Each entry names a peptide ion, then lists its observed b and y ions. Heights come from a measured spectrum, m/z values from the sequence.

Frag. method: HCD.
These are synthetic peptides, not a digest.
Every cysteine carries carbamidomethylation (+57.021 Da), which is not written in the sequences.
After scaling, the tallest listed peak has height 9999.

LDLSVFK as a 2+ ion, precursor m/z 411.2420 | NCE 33
147.113 | 3000 y1,
229.118 | 3899 b2,
294.181 | 9999 y2,
393.250 | 1899 y3,
480.282 | 4099 y4,
593.366 | 5097 y5,
708.393 | 6601 y6

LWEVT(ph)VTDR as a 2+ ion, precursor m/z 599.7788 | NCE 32
175.119 | 6899 y1,
300.171 | 9999 b2,
391.194 | 5800 y3,
429.213 | 2500 b3,
490.262 | 3000 y4,
770.344 | 3401 y6,
899.387 | 3701 y7

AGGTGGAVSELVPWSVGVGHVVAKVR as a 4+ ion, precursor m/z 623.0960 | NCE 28
175.119 | 200 y1,
401.178 | 100 b6,
473.319 | 200 y4,
497.625 | 4799 y14(3+),
511.317 | 600 y10(2+),
530.647 | 200 y15(3+),
560.851 | 500 y11(2+),
571.283 | 300 b8,
572.388 | 400 y5,
604.367 | 2099 y12(2+),
671.456 | 200 y6,
697.407 | 1200 y13(2+),
745.933 | 9999 y14(2+),
787.358 | 1100 b10,
795.467 | 600 y15(2+),
808.515 | 100 y7,
852.009 | 200 y16(2+),
865.537 | 500 y8,
900.442 | 1500 b11,
960.047 | 200 y18(2+),
999.511 | 400 b12,
1021.627 | 400 y10,
1207.727 | 200 y12

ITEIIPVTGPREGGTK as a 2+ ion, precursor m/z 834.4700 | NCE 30
215.139 | 600 b2,
344.182 | 3200 b3,
457.266 | 4199 b4,
549.799 | 1800 y11(2+),
570.350 | 500 b5,
606.341 | 500 y12(2+),
662.883 | 200 y13(2+),
727.404 | 400 y14(2+),
744.400 | 200 y7,
777.928 | 200 y15(2+),
801.421 | 500 y8,
902.469 | 500 y9,
1001.537 | 300 y10,
1098.590 | 9999 y11,
1211.674 | 1000 y12,
1324.758 | 200 y13,
1453.801 | 200 y14

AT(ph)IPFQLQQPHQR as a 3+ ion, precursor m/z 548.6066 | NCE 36
175.119 | 2199 y1,
253.058 | 300 b2,
269.148 | 900 y4(2+),
303.178 | 1300 y2,
440.236 | 1100 y3,
517.778 | 300 y8(2+),
537.289 | 9999 y4,
591.312 | 800 y9(2+),
639.839 | 1500 y10(2+),
665.348 | 2900 y5,
793.406 | 4399 y6,
851.406 | 300 b7,
906.490 | 4099 y7,
1034.549 | 2500 y8,
1181.617 | 1100 y9

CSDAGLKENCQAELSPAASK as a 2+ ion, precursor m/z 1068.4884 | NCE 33
147.113 | 400 y1,
234.145 | 1700 y2,
305.182 | 2199 y3,
363.097 | 900 b3,
434.134 | 600 b4,
473.272 | 9999 y5,
560.304 | 5000 y6,
604.240 | 1899 b6,
673.388 | 1000 y7,
732.298 | 800 b13(2+),
766.872 | 1000 y14(2+),
861.377 | 1000 b8,
873.468 | 600 y9,
887.444 | 2199 y17(2+),
975.420 | 700 b9,
1275.600 | 2199 y12,
1404.642 | 700 y13

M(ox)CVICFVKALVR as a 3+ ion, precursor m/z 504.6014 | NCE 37
175.119 | 3200 y1,
274.187 | 700 y2,
293.705 | 800 y5(2+),
308.073 | 1600 b2,
343.240 | 300 y6(2+),
387.271 | 1999 y3,
416.774 | 1100 y7(2+),
458.309 | 8197 y4,
496.789 | 7299 y8(2+),
520.226 | 700 b4,
553.331 | 3401 y9(2+),
586.404 | 9999 y5,
602.865 | 1300 y10(2+),
680.256 | 300 b5,
682.881 | 300 y11(2+),
685.472 | 4599 y6,
832.540 | 5200 y7,
992.571 | 5400 y8,
1105.655 | 1300 y9

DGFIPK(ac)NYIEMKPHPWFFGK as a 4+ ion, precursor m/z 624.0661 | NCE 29
147.113 | 300 y1,
173.056 | 300 b2,
204.134 | 400 y2,
320.124 | 3701 b3,
351.203 | 300 y3,
391.205 | 500 y6(2+),
433.208 | 300 b4,
498.271 | 200 y4,
508.261 | 700 y8(2+),
572.309 | 300 y9(2+),
637.829 | 500 y10(2+),
655.334 | 200 y15(3+),
684.350 | 200 y5,
687.685 | 9999 y16(3+),
702.350 | 400 y11(2+),
725.380 | 1600 y17(3+),
758.892 | 400 y12(2+),
781.403 | 1000 y6,
788.397 | 200 b13(2+),
840.424 | 300 y13(2+),
897.445 | 1000 y14(2+),
918.462 | 300 y7,
982.498 | 400 y15(2+),
1015.515 | 1100 y8,
1031.024 | 300 y16(2+)